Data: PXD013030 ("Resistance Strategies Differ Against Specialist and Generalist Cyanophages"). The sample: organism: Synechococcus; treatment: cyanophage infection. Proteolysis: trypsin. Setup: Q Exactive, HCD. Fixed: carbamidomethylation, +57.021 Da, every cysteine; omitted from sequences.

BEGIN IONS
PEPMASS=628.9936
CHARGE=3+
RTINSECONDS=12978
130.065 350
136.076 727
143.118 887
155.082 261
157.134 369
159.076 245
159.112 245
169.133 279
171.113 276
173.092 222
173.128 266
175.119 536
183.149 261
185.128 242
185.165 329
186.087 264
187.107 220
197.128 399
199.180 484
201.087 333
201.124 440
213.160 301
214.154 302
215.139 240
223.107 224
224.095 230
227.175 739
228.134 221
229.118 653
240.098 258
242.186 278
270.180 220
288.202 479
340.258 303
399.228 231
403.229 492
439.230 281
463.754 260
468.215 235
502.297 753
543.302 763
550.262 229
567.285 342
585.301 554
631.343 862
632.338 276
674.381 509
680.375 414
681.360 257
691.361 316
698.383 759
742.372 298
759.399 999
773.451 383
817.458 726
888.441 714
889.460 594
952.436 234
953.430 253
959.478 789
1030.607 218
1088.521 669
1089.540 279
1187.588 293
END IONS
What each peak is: 288.20 = y2, 403.23 = y3, 502.30 = y4, 631.34 = y5, 759.40 = y6, 888.44 = y7, 959.48 = y8, 1088.52 = y9, 1187.59 = y10, 585.30 = b6, 698.38 = b7, 742.37 = y6-NH3, 468.22 = b5-H2O, 567.29 = b6-H2O, 680.38 = b7-H2O, 681.36 = b7-NH3
Top hit: QAAQSVIVEAEQEVDRL, probability 0.99
Chemical formula: C79H133N23O30 | Calculated mass: 1883.9589 Da | Mass error: +0.1 ppm | Share of listed intensity explained: 34% | Cleavages seen: 10 of 16 | Measured neutral mass: 1883.959 Da | Cleavage: one end was not made by the enzyme | Stretches of unproven order: Q1-V6, R16-L17